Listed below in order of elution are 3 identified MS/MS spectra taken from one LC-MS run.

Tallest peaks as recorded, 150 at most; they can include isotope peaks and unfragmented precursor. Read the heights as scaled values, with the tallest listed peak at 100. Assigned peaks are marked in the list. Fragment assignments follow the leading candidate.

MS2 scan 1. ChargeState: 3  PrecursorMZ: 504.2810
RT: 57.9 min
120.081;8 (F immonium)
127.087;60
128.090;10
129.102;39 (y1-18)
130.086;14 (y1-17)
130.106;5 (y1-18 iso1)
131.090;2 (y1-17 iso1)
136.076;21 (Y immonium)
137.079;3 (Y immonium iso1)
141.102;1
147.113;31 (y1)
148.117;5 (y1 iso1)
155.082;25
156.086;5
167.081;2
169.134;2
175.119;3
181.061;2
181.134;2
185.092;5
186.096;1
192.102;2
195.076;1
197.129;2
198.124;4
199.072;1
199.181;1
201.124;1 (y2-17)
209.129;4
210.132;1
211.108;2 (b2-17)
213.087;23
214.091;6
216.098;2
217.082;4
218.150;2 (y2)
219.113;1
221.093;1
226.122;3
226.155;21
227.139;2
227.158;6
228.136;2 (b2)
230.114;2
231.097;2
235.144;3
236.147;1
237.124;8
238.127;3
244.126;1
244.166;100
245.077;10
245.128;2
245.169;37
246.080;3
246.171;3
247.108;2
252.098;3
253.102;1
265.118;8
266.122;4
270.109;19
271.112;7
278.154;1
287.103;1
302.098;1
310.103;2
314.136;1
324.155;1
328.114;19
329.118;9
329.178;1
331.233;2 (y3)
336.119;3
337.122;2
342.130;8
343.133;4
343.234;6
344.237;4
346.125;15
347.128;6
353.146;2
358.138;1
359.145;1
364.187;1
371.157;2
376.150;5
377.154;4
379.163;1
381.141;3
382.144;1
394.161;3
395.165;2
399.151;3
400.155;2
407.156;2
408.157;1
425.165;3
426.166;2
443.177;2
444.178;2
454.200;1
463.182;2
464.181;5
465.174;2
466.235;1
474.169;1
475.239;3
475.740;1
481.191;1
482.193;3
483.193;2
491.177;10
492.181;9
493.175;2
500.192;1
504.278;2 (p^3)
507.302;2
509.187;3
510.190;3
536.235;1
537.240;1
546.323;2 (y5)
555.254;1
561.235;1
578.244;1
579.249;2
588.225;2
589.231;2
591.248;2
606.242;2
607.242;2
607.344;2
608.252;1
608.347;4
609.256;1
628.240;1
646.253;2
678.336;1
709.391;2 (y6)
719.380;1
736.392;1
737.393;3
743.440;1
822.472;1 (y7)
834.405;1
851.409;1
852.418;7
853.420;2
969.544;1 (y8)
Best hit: VQADKFLYSQLAK
Confidence: fairly confident

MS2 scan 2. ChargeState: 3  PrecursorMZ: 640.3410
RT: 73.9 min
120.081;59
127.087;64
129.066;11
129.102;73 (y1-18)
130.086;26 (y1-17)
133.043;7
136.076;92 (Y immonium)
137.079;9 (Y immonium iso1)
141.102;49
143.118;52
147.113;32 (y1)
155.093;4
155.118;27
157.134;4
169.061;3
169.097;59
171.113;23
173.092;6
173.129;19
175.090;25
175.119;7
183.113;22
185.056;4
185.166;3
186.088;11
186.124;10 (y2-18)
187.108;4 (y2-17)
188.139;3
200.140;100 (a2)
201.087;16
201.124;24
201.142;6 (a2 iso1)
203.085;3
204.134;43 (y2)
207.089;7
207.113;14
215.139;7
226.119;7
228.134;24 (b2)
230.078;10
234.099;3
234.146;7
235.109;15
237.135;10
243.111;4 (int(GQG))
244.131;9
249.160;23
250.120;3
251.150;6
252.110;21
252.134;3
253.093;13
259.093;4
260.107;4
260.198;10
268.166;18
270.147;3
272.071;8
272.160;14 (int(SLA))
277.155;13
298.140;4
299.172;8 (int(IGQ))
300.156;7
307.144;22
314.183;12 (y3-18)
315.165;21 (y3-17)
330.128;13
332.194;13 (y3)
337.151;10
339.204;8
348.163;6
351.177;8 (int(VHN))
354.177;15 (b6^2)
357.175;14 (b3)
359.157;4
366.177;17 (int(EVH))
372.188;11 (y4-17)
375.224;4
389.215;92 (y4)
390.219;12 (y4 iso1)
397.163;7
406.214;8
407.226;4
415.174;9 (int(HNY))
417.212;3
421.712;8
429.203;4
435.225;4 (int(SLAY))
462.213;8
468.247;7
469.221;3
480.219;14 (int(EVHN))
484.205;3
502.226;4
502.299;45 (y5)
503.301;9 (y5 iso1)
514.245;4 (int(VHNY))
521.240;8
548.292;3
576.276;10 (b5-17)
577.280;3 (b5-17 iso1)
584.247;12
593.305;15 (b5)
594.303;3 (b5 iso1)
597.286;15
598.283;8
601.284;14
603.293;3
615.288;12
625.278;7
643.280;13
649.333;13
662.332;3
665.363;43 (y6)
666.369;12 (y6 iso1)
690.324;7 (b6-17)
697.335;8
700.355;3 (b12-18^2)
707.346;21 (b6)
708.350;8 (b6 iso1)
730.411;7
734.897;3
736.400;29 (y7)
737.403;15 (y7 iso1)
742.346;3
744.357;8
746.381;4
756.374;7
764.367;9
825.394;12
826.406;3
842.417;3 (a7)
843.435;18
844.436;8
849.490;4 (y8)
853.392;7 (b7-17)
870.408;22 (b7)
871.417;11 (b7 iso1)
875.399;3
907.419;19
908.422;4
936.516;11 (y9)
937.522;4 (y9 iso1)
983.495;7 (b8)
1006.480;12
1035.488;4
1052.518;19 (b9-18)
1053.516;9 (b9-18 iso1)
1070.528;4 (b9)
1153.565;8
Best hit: NIEVHNYLSLAYIGQGK
Confidence: confident

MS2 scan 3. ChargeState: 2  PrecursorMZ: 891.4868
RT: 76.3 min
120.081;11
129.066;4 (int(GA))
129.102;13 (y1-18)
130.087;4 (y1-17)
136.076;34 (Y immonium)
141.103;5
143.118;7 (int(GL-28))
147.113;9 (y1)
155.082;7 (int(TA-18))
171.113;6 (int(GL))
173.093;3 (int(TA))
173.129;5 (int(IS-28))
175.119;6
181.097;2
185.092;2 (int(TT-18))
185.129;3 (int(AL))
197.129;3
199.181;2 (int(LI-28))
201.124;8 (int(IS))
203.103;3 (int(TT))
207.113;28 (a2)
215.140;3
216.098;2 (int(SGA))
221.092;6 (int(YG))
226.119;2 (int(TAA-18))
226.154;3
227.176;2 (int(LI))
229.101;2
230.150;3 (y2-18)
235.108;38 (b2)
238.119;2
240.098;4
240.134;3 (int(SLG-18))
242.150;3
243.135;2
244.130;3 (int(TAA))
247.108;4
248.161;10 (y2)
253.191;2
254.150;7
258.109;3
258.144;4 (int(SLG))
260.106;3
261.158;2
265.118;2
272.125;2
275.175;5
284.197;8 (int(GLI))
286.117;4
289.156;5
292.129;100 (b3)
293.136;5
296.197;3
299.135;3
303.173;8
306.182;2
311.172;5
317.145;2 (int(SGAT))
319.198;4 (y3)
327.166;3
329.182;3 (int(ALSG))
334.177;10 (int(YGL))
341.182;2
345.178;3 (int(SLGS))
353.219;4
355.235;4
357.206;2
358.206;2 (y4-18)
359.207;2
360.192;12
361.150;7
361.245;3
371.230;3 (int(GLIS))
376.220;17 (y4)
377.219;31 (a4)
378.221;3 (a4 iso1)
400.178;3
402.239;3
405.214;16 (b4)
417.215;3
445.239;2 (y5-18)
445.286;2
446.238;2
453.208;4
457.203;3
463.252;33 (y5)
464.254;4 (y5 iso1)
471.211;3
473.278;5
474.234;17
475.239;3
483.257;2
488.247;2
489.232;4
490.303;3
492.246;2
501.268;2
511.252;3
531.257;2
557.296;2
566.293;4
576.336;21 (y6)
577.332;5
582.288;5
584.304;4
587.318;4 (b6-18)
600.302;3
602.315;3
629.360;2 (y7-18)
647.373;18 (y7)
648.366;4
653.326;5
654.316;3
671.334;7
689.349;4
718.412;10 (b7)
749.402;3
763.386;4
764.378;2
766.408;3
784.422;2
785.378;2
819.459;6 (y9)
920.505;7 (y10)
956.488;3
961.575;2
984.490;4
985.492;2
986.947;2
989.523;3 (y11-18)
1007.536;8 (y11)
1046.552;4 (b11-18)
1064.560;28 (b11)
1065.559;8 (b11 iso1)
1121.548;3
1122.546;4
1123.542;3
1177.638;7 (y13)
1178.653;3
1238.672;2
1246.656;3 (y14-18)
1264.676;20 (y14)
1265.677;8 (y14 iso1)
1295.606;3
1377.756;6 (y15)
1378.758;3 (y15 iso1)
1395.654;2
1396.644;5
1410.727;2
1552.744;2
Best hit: AYGLISLGSTTAALSGATK
Confidence: confident

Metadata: Sampled organism(s): Treponema denticola ATCC 35405. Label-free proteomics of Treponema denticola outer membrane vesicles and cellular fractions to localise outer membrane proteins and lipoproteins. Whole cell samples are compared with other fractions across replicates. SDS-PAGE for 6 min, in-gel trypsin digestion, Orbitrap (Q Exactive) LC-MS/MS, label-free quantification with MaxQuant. Conditions of this sample: strain: ATCC 35405. Proteins were proteolysed with trypsin. Fragmentation by HCD; spectra measured on Q Exactive.